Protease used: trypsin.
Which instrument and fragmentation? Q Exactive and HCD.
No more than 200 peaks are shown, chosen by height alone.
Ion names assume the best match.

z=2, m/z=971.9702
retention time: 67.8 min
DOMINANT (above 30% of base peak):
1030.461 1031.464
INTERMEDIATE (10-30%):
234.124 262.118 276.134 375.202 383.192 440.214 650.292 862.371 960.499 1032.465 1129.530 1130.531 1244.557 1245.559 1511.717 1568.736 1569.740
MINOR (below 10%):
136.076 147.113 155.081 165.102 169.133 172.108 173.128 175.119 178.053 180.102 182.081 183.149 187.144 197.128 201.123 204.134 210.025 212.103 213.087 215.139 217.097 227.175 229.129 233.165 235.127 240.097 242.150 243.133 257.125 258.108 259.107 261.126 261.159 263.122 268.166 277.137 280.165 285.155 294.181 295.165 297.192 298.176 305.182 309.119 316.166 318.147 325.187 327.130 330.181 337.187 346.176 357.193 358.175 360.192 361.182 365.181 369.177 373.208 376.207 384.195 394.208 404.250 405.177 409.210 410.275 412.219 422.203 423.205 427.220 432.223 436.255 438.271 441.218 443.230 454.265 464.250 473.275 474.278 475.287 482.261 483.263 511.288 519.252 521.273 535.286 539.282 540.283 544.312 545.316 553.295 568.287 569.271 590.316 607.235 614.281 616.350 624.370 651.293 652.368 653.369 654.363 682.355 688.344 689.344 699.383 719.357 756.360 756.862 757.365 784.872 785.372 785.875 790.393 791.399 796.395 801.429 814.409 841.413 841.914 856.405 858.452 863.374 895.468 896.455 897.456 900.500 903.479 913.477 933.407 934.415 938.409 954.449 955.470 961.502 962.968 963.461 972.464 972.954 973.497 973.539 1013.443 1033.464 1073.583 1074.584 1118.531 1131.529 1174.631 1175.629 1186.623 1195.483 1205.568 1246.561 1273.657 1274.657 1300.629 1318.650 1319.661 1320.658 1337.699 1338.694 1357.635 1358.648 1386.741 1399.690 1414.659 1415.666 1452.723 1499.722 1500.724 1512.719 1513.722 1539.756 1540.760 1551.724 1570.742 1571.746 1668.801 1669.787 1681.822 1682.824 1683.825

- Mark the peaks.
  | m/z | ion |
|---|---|
| 175.12 | y1 |
| 361.18 | y3 |
| 519.25 | y5 |
| 650.29 | y6 |
| 862.37 | y8 |
| 933.41 | y9 |
| 1030.46 | y10 |
| 1129.53 | y11 |
| 1244.56 | y12 |
| 1357.64 | y13 |
| 1414.66 | y14 |
| 1511.72 | y15 |
| 756.36 | y15^2 |
| 1568.74 | y16 |
| 784.87 | y16^2 |
| 1681.82 | y17 |
| 841.41 | y17^2 |
| 262.12 | b2 |
| 375.20 | b3 |
| 432.22 | b4 |
| 699.38 | b7 |
| 814.41 | b8 |
| 913.48 | b9 |
| 1013.44 | y10-NH3 |
| 357.19 | b3-H2O |
| 358.18 | b3-NH3 |
| 568.29 | b6-H2O |
| 569.27 | b6-NH3 |
| 682.36 | b7-NH3 |
| 796.40 | b8-H2O |
| 895.47 | b9-H2O |
| 896.46 | b9-NH3 |
| 234.12 | a2 |
| 962.97 | parent-H2O^2 |
| 155.08 | internal-GP |
| 169.13 | internal-VP-CO |
| 197.13 | internal-VP |
| 212.10 | internal-GPG |
| 213.09 | internal-PD |
| 233.17 | internal-FI-CO |
| 261.16 | internal-FI |
| 268.17 | internal-IGP |
| 325.19 | internal-IGPG |
| 383.19 | internal-PGLD |
| 482.26 | internal-PGLDV |
| 235.13 | a2 13C |
| 263.12 | b2 13C |
| 376.21 | b3 13C |
| 384.20 | internal-PGLD 13C |
| 483.26 | internal-PGLDV 13C |
| 651.29 | y6 13C |
| 756.86 | y15^2 13C |
| 757.37 | y15^2 13C2 |
| 785.37 | y16^2 13C |
| 785.88 | y16^2 13C2 |
| 841.91 | y17^2 13C |
| 863.37 | y8 13C |
| 897.46 | b9-NH3 13C |
| 934.42 | y9 13C |
| 1031.46 | y10 13C |
| 1032.47 | y10 13C2 |
| 1033.46 | y10 13C3 |
| 1130.53 | y11 13C |
| 1131.53 | y11 13C2 |
| 1245.56 | y12 13C |
| 1246.56 | y12 13C2 |
| 1358.65 | y13 13C |
| 1415.67 | y14 13C |
| 1512.72 | y15 13C |
| 1513.72 | y15 13C2 |
| 1569.74 | y16 13C |
| 1570.74 | y16 13C2 |
| 1571.75 | y16 13C3 |
| 1682.82 | y17 13C |
| 1683.83 | y17 13C2 |

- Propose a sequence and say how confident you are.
  1. NFIGPGLDVPAPDMGTGER [99%]

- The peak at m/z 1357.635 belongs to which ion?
  The peak at m/z 1357.635 is assigned to y13, which represents the last 13 residues (LDVPAPDMGTGER), charge 1+.

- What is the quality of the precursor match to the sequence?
  Compared with the calculated m/z (971.9700), the error amounts to +0.2 ppm.

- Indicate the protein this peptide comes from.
  Glutamate dehydrogenase (PLOB_00024865, A0ABN8MVM6), residues 193 to 211.